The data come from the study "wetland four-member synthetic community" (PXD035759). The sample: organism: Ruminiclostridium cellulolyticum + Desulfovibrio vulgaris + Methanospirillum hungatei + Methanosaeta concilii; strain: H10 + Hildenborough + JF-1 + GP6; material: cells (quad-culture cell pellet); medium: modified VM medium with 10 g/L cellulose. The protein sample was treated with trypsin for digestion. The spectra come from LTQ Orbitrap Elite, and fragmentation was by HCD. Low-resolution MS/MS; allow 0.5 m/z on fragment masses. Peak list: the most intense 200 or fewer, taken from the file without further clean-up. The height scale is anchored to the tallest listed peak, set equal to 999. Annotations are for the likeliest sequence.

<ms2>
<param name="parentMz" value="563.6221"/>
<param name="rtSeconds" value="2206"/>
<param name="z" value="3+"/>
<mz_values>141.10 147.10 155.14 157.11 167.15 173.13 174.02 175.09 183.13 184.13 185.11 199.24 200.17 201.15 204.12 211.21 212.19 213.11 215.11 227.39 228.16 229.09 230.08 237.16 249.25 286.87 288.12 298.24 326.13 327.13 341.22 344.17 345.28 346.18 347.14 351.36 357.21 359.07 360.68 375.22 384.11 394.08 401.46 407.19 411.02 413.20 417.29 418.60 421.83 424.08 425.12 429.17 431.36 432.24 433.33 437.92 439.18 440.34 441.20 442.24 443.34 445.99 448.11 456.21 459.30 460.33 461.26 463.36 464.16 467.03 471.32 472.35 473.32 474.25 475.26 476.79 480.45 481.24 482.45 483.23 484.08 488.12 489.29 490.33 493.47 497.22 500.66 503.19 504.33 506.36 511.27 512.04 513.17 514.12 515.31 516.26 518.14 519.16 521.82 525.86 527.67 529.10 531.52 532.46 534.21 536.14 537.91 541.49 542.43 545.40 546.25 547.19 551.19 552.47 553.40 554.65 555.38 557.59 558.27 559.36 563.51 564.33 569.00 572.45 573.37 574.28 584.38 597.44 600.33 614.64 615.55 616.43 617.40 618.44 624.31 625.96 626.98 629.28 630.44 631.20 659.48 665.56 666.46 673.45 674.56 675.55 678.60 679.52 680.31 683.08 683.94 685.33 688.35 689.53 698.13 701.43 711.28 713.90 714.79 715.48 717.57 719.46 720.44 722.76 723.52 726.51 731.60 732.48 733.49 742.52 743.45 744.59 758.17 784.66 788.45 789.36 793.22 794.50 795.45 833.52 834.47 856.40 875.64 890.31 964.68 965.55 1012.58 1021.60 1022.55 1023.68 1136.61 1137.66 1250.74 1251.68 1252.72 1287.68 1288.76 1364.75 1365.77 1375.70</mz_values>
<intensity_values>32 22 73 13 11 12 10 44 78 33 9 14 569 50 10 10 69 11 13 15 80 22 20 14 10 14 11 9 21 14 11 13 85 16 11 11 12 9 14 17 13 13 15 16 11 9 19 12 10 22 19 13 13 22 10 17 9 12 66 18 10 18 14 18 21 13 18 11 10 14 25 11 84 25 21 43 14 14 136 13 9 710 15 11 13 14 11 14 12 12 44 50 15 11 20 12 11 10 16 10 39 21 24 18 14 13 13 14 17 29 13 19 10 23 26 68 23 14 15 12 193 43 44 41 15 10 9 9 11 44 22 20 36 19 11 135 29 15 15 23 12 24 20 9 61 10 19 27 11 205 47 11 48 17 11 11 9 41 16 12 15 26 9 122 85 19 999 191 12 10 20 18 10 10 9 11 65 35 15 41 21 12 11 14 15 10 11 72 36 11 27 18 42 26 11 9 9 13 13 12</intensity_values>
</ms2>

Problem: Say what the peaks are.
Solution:
m/z 175.09: y(1)
m/z 200.17: a(2)
m/z 228.16: b(2)
m/z 345.28: y(3)
m/z 473.32: y(4)
m/z 474.25: y(4) isotope
m/z 488.12: y(13)^3
m/z 511.27: y(9)^2
m/z 553.40: b(5)
m/z 555.38: y(5)-NH3
m/z 569.00: y(10)^2
m/z 572.45: y(5)
m/z 573.37: y(5) isotope
m/z 625.96: y(11)^2
m/z 683.08: y(12)^2
m/z 719.46: y(6)
m/z 720.44: y(6) isotope
m/z 722.76: y(13)-H2O^2 or y(13)-NH3^2
m/z 731.60: y(13)^2
m/z 833.52: y(7)
m/z 834.47: y(7) isotope
m/z 1021.60: y(9)
m/z 1022.55: y(9) isotope
m/z 1136.61: y(10)
m/z 1137.66: y(10) isotope
m/z 1250.74: y(11)
m/z 1251.68: y(11) isotope

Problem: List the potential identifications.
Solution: NIPNNDGMNFVKGLR, firm